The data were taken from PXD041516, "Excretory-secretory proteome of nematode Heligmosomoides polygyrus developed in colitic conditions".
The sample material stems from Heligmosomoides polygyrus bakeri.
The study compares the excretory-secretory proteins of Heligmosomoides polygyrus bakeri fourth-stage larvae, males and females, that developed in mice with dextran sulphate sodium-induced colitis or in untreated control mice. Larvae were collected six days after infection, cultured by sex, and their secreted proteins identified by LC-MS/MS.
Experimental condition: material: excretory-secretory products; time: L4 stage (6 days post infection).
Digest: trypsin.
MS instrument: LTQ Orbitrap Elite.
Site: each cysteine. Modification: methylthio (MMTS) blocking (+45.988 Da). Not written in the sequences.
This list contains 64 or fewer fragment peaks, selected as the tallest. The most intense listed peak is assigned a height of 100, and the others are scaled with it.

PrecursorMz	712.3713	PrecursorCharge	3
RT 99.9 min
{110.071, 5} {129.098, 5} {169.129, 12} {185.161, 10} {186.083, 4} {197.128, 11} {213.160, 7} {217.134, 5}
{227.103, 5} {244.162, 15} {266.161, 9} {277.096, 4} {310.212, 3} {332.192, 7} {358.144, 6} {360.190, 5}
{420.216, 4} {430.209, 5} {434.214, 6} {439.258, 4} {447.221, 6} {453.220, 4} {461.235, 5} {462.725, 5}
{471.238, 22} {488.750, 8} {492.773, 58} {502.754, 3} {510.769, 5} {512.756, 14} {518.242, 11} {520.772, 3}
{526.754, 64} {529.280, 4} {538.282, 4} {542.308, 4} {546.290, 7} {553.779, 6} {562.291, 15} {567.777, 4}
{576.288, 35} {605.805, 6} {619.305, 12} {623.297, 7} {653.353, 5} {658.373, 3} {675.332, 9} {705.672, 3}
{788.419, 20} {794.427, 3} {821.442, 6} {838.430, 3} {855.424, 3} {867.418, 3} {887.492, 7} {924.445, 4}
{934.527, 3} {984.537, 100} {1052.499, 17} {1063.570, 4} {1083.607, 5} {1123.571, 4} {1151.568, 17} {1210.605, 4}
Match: HKPEMPFGQVPVLEVDGQK [confident, 99%]
Precursor mass error: +1.9 ppm; Explained intensity: 68%; Backbone bonds with an ion: 12 of 18; Observed mass: 2134.092 Da; Order not shown by the fragments: H1-K2, P3-M5, P6-F7, G17-K19
Annotated peaks: y9 at 984.537; b9++ at 526.754; y9++ at 492.773; b10++ at 576.288; y7 at 788.419; b9 at 1052.499; b10 at 1151.568; int. VP at 197.128; b9-NH3++ at 518.242; y6 at 675.332; b2 at 266.161; b5 at 623.297; y8 at 887.492; y3 at 332.192; y5 at 546.290; b7++ at 434.214; y4 at 447.221; int. PEM at 358.144; int. PVLEVD at 653.353; int. PFGQ at 430.209; imm(H) at 110.071; int. PE at 227.103; y10 at 1083.607; b8++ at 462.725; b10-NH3++ at 567.777; y10++ at 542.308; a10 at 1123.571; b8 at 924.445; int. PFGQV at 529.280; int. PVLE at 439.258; b7 at 867.418; int. PVL at 310.212
Apparently also in the isolation window: IVM[+15.9949]ELYSDIVPK, 2+, precursor 711.88. Ions: b2 at 213.160; y7 at 821.442; y8 at 934.527; y9 at 1063.570; y10 at 1210.605